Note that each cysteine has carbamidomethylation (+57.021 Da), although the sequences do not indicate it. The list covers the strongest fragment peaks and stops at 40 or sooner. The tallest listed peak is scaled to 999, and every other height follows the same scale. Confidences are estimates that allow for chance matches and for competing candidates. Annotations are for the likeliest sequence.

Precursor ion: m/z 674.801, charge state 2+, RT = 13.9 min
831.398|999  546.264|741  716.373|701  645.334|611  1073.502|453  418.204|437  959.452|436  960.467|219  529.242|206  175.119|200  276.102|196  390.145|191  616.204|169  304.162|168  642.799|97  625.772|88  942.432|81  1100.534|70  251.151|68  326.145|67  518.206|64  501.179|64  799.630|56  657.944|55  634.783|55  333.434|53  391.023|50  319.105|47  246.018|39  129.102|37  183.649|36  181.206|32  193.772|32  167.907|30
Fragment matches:
ion	m/z
y1 +R	175.119
y2 +E	304.162
y3 +N	418.204
y4 +Q	546.264
y5 +V	645.334
y6 +A	716.373
y7 +D	831.398
y8 +Q	959.452
y9 +N	1073.502
b3 +AGM[Oxidation]	276.102
b4 +N	390.145
b5 +Q	518.206
y4-17	529.242
y8-17	942.432
b4-64	326.145
b5-17	501.179
b6-17	616.204
precursor-64^2	642.799
Leading candidate: AGM[Oxidation]NQDAVQNER
Probability: 0.99
Modifications: oxidation on M3 | Formula: C51H85N19O22S | Calculated monoisotopic mass: 1347.5837 Da | Source protein: Photoreceptor-specific nuclear receptor (NR2E3, Q9Y5X4) | Location: 111-122 | Species: Homo sapiens | Measured neutral mass: 1347.587 Da | Residues the ladder does not order: A1-M3

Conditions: Material from Homo sapiens was analysed. The spectra were recorded with HCD fragmentation.